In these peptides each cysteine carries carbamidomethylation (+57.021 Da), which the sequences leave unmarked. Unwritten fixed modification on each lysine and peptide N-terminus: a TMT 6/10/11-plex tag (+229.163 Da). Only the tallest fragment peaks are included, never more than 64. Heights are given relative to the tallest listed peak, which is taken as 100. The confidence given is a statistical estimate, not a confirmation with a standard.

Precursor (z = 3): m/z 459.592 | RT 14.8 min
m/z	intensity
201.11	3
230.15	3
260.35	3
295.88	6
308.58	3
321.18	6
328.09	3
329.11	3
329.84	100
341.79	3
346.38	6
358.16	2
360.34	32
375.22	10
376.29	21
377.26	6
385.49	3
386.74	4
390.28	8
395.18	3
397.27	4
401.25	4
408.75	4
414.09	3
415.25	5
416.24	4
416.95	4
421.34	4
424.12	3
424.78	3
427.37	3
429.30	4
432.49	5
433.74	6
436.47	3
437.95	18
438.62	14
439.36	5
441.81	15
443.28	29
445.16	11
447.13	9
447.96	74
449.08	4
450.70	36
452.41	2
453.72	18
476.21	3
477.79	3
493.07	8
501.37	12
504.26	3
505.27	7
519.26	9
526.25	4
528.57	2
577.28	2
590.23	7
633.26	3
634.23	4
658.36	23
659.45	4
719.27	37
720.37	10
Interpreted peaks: {"376.29": "y1+ +K", "447.13": "y2+ +A", "658.36": "y4+ +PN", "329.84": "y4++", "519.26": "b3+ +AAM(ox)", "590.23": "b4+ +A", "719.27": "b5+ +E", "360.34": "b5++", "501.37": "b8++ +PNA", "453.72": "prec-H2O+++", "377.26": "y1+ M+1", "659.45": "y4+ M+1", "720.37": "b5+ M+1"}
Candidate peptides:
1. AAM(ox)AEPNAK (confidence 95%)
PTMs: oxidation on M3
Theoretical neutral mass: 1375.7535 Da
Matched intensity: 43%
Bond coverage: 5 of 8
From protein: Squalene monooxygenase (SQLE, Q14534)
Protein positions: 236-244
Precursor neutral mass: 1375.754 Da

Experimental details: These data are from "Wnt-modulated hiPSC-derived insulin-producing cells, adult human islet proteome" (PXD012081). The sample was sourced from Homo sapiens. Conditions of this sample: run type: fraction series; material: hiPSC-derived pancreatic endocrine cells and adult pancreatic islets (mixed in TMT pool); extract: basic pH reversed-phase peptide fraction. The proteins were cleaved with trypsin. Fragmentation was carried out by CID, with Orbitrap Fusion as the instrument. The fragment scans are low resolution (about ±0.5 m/z).